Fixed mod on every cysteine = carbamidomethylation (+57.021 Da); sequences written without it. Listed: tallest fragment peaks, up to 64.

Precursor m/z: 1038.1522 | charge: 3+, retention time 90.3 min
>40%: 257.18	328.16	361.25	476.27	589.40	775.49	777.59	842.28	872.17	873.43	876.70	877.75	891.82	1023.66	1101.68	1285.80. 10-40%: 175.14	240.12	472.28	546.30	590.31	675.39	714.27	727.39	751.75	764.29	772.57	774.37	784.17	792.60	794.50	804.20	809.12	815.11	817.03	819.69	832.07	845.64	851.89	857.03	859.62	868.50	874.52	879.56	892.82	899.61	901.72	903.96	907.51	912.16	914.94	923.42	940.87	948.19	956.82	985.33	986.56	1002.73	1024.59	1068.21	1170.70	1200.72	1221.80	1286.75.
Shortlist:
  AANAPTEAM(+15.99)EVVLGNNTQDM(+15.99)FTWIDSVR [99%]
Formula: C132H206N36O47S2; Intensity explained: 37%; Bonds covered: 14 of 27; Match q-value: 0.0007
Assigned peaks: 175.14 -> y1+; 240.12 -> b3-NH3+; 257.18 -> b3+; 328.16 -> b4+; 361.25 -> y3+; 476.27 -> y4+; 589.40 -> y5+; 775.49 -> y6+; 815.11 -> y13++; 872.17 -> y14++; 873.43 -> b9+; 874.52 -> b9+ 13C; 948.19 -> y16-H2O++; 956.82 -> y16++; 1023.66 -> y8+; 1024.59 -> y8+ 13C; 1101.68 -> b11+; 1170.70 -> y9+; 1200.72 -> b12+

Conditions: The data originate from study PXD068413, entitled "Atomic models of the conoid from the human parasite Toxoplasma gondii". The biological material was derived from Toxoplasma gondii. Proteins were proteolysed with trypsin. The measurements were made on Orbitrap Eclipse. Fragment tolerance: 0.5 m/z.